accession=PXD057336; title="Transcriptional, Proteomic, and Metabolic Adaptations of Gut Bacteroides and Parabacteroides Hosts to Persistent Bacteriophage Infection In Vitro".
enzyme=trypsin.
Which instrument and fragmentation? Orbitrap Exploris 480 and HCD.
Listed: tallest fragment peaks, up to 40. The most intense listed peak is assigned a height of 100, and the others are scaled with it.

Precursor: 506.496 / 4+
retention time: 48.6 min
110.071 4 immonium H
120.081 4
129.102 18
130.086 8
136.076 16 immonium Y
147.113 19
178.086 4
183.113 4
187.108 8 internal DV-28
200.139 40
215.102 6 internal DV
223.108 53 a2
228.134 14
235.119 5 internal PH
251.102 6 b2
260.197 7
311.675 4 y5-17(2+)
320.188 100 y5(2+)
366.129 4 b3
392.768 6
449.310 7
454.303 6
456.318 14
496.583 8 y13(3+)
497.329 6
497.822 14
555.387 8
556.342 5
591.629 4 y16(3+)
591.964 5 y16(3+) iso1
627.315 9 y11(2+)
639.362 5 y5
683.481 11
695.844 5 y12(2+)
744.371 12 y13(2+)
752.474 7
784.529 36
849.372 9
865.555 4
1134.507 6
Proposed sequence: SYDVAPHALAEDDPRNPR
Conf.: 0.90
Mods: none | Chemical formula: C86H131N27O30 | Theoretical neutral mass: 2021.9555 Da | Bonds covered: 6 of 17 | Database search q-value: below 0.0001 | Residues whose order the peaks leave open: S1-Y2, V4-A5, A8-D13, P14-R18
Likely co-fragmented peptide: NLTKVPVLK (2+, m/z 506.33): 147.113 -> y1; 228.134 -> b2; 260.197 -> y2; 456.318 -> y4; 555.387 -> y5; 556.342 -> b5; 683.481 -> y6; 784.529 -> y7; 865.555 -> b8